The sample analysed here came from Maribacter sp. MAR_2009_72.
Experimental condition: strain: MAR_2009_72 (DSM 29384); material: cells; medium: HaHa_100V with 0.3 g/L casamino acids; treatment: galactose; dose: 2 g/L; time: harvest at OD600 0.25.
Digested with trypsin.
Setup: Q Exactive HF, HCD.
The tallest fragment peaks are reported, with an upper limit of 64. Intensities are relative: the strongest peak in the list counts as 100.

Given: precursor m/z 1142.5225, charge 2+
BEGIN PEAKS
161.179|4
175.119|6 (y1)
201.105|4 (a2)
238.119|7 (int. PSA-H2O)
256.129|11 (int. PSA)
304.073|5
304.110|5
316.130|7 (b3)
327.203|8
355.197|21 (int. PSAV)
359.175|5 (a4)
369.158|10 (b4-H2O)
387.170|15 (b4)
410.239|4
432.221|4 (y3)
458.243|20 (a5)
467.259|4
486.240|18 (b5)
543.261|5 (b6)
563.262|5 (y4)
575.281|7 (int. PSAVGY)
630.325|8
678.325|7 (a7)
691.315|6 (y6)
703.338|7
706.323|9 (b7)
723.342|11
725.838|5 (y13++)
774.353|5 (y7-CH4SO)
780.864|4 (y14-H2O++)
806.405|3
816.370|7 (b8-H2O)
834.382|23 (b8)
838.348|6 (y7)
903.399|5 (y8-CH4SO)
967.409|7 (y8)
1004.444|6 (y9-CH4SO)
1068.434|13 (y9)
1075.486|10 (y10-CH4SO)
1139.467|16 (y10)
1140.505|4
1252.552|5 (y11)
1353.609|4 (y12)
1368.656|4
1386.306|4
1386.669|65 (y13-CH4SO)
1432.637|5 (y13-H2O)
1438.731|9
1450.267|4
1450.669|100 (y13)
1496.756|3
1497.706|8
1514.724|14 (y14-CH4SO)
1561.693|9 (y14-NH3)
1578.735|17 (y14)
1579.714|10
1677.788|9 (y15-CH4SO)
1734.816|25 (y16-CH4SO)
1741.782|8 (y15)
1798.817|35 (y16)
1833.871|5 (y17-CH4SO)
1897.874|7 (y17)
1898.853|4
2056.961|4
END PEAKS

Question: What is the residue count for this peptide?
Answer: Residues: 21.

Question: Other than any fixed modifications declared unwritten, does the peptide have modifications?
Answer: Yes. Modification entry: oxidation on M15.

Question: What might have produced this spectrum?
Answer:
- MPSAVGYQPTLATEM[Oxidation]GAMQER - confident, 99%

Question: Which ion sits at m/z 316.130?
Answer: mz=316.130; ion=b3; description=the first 3 residues (MPS), charge 1+

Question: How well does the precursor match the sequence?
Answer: Error in ppm: -1.3 (calculated m/z 1142.5240).

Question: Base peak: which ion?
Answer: It is y13 at m/z 1450.669: the last 13 residues (PTLATEMGAMQER), charge 1+.

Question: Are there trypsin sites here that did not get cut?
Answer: No.